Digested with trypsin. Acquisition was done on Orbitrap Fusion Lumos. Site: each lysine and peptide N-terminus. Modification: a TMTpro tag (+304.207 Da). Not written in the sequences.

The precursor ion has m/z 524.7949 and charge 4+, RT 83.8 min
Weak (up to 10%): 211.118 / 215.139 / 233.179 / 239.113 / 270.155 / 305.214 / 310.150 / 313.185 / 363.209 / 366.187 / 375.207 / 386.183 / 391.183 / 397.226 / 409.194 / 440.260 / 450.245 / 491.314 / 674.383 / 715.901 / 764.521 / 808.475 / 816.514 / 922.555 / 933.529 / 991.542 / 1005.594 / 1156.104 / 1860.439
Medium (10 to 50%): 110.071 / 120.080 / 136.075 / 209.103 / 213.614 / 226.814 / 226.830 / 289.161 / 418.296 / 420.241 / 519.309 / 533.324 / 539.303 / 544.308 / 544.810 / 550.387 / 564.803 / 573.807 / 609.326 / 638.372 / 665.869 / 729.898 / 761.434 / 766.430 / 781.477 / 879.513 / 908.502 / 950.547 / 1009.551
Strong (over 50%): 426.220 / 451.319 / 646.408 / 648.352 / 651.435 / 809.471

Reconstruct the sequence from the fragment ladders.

With m/z 524.7949 and charge 4+, the precursor has a neutral mass of 2095.150 Da.

y series, C-terminal end first, starting from the mass of water plus a proton (19.018):
y? 289.161: +270.143 = possibly N + R (order not shown)
y? 426.220: +137.059 = H
y? 539.303: +113.083 = L/I
y? 638.372: +99.069 = V
y? 766.430: +128.058 = Q
y? 879.513: +113.083 = L/I
y? 950.547: +71.034 = A
Subtracting the last y ion from MH+: 1145.61 = a gap of unknown composition

Here is the b series, read from the N-terminus and starting from a proton (1.007):
b1 420.241: +419.234 = D with the terminal +304.21
b2 519.309: +99.068 = V
b3 648.352: +129.043 = E
b4 761.434: +113.082 = L/I
b5 908.502: +147.068 = F
b6 1009.551: +101.049 = T

Given the precursor mass, the b ion at 1009.551 and the y ion at 950.547 break bonds that are 137.07 apart: H

Sequence with mass gaps: DVELFTHALQVLH[270.143 Da]. Any L could be I.

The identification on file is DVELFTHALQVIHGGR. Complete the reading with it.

270.143: GGR, 270.144 by calculation
Its calculated mass is 2095.150 Da, and the precursor gives 2095.150.

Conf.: 99%
Assigned peaks: y3 at 289.161, y4 at 426.220, y4(2+) at 213.614, y5 at 539.303, y5(2+) at 270.155, y6 at 638.372, y7 at 766.430, y8 at 879.513, y8(2+) at 440.260, y9 at 950.547, y10(2+) at 544.308, y10(3+) at 363.209, b1 at 420.241, b2 at 519.309, b3 at 648.352, b4 at 761.434, b5 at 908.502, b6 at 1009.551, b7(2+) at 573.807, b8(2+) at 609.326, b9(2+) at 665.869, b10(2+) at 729.898, y4-NH3 at 409.194, y7-NH3(2+) at 375.207, y9-NH3 at 933.529, y13-H2O(2+) at 715.901, b6-H2O at 991.542, b7-H2O(2+) at 564.803, a2 at 491.314, int. HA at 209.103, int. TH-CO at 211.118, int. TH at 239.113, int. THA at 310.150, int. ALQ at 313.185, int. FTH at 386.183, int. HALQ at 450.245, Imm-H at 110.071, Imm-F at 120.080, cleaved tag at 305.214, y10(2+) M+1 at 544.810